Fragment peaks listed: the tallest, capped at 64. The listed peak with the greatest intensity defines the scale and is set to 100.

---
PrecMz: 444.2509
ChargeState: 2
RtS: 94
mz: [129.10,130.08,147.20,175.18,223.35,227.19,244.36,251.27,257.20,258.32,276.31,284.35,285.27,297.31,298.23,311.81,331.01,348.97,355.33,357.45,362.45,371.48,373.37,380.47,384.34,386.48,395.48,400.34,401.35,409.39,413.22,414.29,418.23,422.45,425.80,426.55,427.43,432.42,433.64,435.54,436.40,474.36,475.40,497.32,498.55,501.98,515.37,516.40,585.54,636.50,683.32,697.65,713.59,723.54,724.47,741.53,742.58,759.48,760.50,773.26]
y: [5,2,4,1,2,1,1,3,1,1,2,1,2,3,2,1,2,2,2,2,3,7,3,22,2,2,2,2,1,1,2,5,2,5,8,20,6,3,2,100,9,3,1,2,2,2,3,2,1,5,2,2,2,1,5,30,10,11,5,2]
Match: KRETPEK
Posterior probability: 99%
Alternatives: none
Calculated mass: 886.4872 Da
Precursor mass error: +0.0 ppm
Explained intensity: 63%
Bond coverage: 5 of 6
Measured neutral mass: 886.487 Da
Assigned peaks: precursor-H2O 2+ (435.54); b6 (741.53); y6 2+ (380.47); y6 (759.48); b6 iso1 (742.58); b3 (414.29); y1-H2O (129.10); y6 iso1 (760.50); b6-NH3 (724.47); y1 (147.20); y4 (474.36); y3 (373.37); b4 (515.37); y2 (276.31); b4-H2O (497.32); y4 iso1 (475.40)

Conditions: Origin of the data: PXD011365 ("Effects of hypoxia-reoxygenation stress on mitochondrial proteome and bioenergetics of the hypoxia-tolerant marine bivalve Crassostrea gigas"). Sample: Magallana gigas. Conditions of this sample: material: gill mitochondria. Digestion was done with trypsin. Fragment ions were generated by CID. MS2 resolution: low (0.5 m/z tolerance).